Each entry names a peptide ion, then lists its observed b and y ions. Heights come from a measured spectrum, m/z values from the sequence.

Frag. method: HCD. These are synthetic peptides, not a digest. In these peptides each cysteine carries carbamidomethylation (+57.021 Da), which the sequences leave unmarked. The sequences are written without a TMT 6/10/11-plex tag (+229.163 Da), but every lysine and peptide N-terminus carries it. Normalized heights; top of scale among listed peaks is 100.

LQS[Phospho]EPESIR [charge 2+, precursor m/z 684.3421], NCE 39
	175.12 100% <y1>
	288.20 15% <y2>
	301.17 2% <y5++>
	343.25 68% <b1>
	375.24 56% <y3>
	471.31 34% <b2>
	601.33 92% <y5>
	730.37 12% <y6>
	767.35 3% <b4>

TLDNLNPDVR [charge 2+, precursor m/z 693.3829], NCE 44
	175.12 30% <y1>
	274.19 100% <y2>
	331.22 14% <b1>
	444.30 6% <b2>
	486.27 4% <y4>
	559.33 23% <b3>
	600.31 1% <y5>
	673.37 19% <b4>
	713.39 1% <y6>
	786.46 6% <b5>
	827.44 7% <y7>
	900.50 6% <b6>
	942.46 1% <y8>
	1055.55 1% <y9>
	1112.58 3% <b8>

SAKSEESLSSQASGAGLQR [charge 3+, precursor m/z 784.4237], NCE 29
	175.12 40% <y1>
	303.18 7% <y2>
	317.20 11% <b1>
	373.25 13% <b3++>
	388.24 5% <b2>
	416.26 4% <y3>
	416.77 9% <b4++>
	473.28 15% <y4>
	481.29 44% <b5++>
	544.32 8% <y5>
	545.81 69% <b6++>
	589.33 80% <b7++>
	601.34 25% <y6>
	645.87 79% <b8++>
	688.37 57% <y7>
	689.38 79% <b9++>
	732.90 29% <b10++>
	745.50 3% <b3>
	759.41 65% <y8>
	796.93 61% <b11++>
	832.45 45% <b12++>
	875.96 24% <b13++>
	887.47 31% <y9>
	904.48 17% <b14++>
	939.99 20% <b15++>
	961.57 4% <b5>
	968.50 31% <b16++>
	974.50 52% <y10>
	982.52 8% <y17++>
	1018.03 15% <y18++>
	1025.05 11% <b17++>
	1061.53 100% <y11>
	1089.08 32% <b18++>
	1174.62 16% <y12>
	1177.65 7% <b7>
	1261.65 31% <y13>
	1290.73 5% <b8>
	1377.76 4% <b9>
	1390.69 16% <y14>
	1464.79 3% <b10>
	1519.73 4% <y15>
	1606.77 8% <y16>

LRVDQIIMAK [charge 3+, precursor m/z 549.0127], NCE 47
	250.18 16% <b2++>
	343.25 7% <b1>
	357.23 100% <b4++>
	376.28 41% <y1>
	421.26 29% <b5++>
	447.31 31% <y2>
	477.80 8% <b6++>
	499.36 3% <b2>
	534.34 7% <b7++>
	578.35 28% <y3>
	691.44 12% <y4>
	713.45 25% <b4>
	841.51 14% <b5>
	954.59 4% <b6>

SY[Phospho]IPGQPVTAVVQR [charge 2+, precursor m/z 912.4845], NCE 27
	175.12 29% <y1>
	303.18 12% <y2>
	317.20 12% <b1>
	402.25 19% <y3>
	501.31 9% <y4>
	560.23 19% <b2>
	572.35 11% <y5>
	673.32 100% <b3>
	770.37 3% <b4>
	827.39 12% <b5>
	869.52 74% <y8>
	955.45 75% <b6>
	997.58 6% <y9>
	1054.60 4% <y10>
	1151.65 91% <y11>
	1264.74 10% <y12>
	1422.72 11% <b11>
	1507.77 3% <y13>
	1521.79 4% <b12>

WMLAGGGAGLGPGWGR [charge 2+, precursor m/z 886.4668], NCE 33
	175.12 19% <y1>
	232.14 11% <y2>
	416.25 100% <b1>
	418.22 5% <y3>
	475.24 2% <y4>
	547.29 89% <b2>
	572.29 17% <y5>
	629.32 21% <y6>
	660.37 67% <b3>
	731.41 45% <b4>
	742.40 5% <y7>
	788.43 12% <b5>
	799.42 12% <y8>
	845.45 10% <b6>
	870.46 5% <y9>
	902.48 10% <b7>
	927.48 9% <y10>
	973.51 12% <b8>
	984.50 13% <y11>
	1030.53 17% <b9>
	1041.52 46% <y12>
	1112.56 43% <y13>
	1143.62 15% <b10>
	1200.64 15% <b11>
	1225.64 30% <y14>
	1354.71 3% <b13>
	1356.68 33% <y15>
	1540.79 1% <b14>
	1597.81 2% <b15>

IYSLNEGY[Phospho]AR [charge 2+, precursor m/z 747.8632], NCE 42
	175.12 97% <y1>
	246.16 16% <y2>
	343.25 100% <b1>
	489.19 5% <y3>
	506.32 48% <b2>
	546.21 64% <y4>
	593.35 58% <b3>
	675.25 8% <y5>
	706.43 27% <b4>
	789.29 15% <y6>
	820.48 28% <b5>
	902.38 10% <y7>
	949.52 10% <b6>
	1006.54 18% <b7>
	1152.47 21% <y9>
	1249.57 3% <b8>

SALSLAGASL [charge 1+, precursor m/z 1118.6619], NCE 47
	132.10 1% <y1>
	219.13 2% <y2>
	317.20 90% <b1>
	388.24 100% <b2>
	501.32 50% <b3>
	588.36 34% <b4>
	701.44 3% <b5>
	772.48 2% <b6>

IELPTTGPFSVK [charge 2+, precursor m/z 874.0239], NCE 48
	343.25 64% <b1>
	376.28 36% <y1>
	472.30 100% <b2>
	475.34 9% <y2>
	562.38 10% <y3>
	585.38 14% <b3>
	682.43 2% <b4>
	709.44 2% <y4>
	783.48 1% <b5>
	806.50 4% <y5>
	863.52 3% <y6>
	941.55 1% <b7>
	964.57 1% <y7>

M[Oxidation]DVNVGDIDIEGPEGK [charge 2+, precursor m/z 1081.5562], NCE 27
	376.28 14% <y1>
	377.21 17% <b1>
	433.30 58% <y2>
	492.23 38% <b2>
	591.30 22% <b3>
	659.39 24% <y4>
	705.34 16% <b4>
	716.41 100% <y5>
	804.41 35% <b5>
	845.46 33% <y6>
	861.43 6% <b6>
	958.54 71% <y7>
	976.46 41% <b7>
	1073.57 52% <y8>
	1089.54 13% <b8>
	1186.65 44% <y9>
	1204.57 30% <b9>
	1301.68 5% <y10>
	1317.66 7% <b10>
	1358.70 25% <y11>
	1446.70 15% <b11>
	1457.77 5% <y12>
	1503.72 3% <b12>
	1571.81 7% <y13>
	1670.88 6% <y14>

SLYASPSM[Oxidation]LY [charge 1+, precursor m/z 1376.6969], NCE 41
	182.08 1% <y1>
	295.17 2% <y2>
	317.20 86% <b1>
	430.29 95% <b2>
	593.35 100% <b3>
	664.39 48% <b4>
	751.42 23% <b5>
	848.47 1% <b6>
	935.50 6% <b7>

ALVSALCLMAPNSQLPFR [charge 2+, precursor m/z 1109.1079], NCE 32
	175.12 9% <y1>
	301.21 64% <b1>
	414.29 99% <b2>
	419.24 41% <y3>
	513.36 100% <b3>
	532.32 10% <y4>
	600.39 48% <b4>
	660.38 3% <y5>
	671.43 60% <b5>
	747.41 6% <y6>
	784.51 47% <b6>
	861.46 4% <y7>
	944.54 34% <b7>
	958.51 68% <y8>
	1029.55 38% <y9>
	1057.63 32% <b8>
	1160.59 28% <y10>
	1188.67 29% <b9>
	1259.71 32% <b10>
	1273.67 15% <y11>
	1433.70 21% <y12>
	1546.79 10% <y13>
	1617.82 6% <y14>
	1704.86 13% <y15>
	1803.92 6% <y16>